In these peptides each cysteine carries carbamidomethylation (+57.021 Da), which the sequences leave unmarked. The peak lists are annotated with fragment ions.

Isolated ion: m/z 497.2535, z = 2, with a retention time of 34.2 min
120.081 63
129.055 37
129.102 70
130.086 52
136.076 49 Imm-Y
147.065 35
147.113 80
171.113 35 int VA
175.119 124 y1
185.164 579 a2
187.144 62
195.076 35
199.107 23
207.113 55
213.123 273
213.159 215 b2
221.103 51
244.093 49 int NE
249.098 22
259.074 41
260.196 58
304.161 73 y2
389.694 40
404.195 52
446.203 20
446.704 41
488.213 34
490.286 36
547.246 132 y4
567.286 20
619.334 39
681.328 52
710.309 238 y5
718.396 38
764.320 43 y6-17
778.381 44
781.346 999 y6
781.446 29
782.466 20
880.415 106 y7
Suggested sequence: LVAYNEER, secure, 99%
Mods: none | Chemical formula: C43H68N12O15 | Theoretical neutral mass: 992.4927 Da | Precursor error: -0.3 ppm | Residues the ladder does not order: N5-E6

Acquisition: Protein cleavage by trypsin. Spectra from Orbitrap Fusion Lumos.